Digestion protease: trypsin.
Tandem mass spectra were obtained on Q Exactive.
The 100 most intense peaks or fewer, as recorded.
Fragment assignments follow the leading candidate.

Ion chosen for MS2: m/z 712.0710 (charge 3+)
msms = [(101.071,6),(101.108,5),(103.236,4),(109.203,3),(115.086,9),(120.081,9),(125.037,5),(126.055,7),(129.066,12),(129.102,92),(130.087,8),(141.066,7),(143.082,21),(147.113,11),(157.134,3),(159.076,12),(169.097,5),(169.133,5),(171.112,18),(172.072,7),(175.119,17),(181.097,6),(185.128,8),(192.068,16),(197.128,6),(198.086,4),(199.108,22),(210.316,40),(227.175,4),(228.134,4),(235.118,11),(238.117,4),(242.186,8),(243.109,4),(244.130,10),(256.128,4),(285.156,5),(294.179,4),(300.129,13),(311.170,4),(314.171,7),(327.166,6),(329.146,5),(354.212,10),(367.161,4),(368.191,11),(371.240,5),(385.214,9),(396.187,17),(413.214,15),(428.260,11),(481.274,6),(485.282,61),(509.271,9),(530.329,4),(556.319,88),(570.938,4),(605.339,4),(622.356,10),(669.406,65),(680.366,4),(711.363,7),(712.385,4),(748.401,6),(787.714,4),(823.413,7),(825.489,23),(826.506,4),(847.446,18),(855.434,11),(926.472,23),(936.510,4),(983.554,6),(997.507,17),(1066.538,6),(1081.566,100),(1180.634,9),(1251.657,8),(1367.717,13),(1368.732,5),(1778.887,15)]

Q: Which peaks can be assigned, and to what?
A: a_2 = 101.071 | imm. K = 101.108 | b_2 = 129.066 | y_1 = 175.119 | PAS-18 internal = 238.117 | AGN internal = 243.109 | PAS internal = 256.128 | GNI internal = 285.156 | b_4 = 300.129 | GGPV internal = 311.170 | y_3-17 = 354.212 | y_3 = 371.240 | b_5-17 = 396.187 | b_5 = 413.214 | y_4 = 428.260 | y_5 = 485.282 | b_6-17 = 509.271 | y_6 = 556.319 | b_7-17 = 622.356 | y_7 = 669.406 | y_16(2+) = 748.401 | y_9 = 825.489 | y_11 = 983.554 | y_15 = 1367.717 | y_15 isotope = 1368.732

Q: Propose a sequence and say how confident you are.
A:
1) GAGNILLKPASEGTGVIAGGPVR, 99%

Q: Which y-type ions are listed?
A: y1, y3, y4, y5, y6, y7, y9, y11, y15 and y16.

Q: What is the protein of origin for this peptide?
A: Small ribosomal subunit protein uS5 (rpsE, P21467), residues 90 to 112.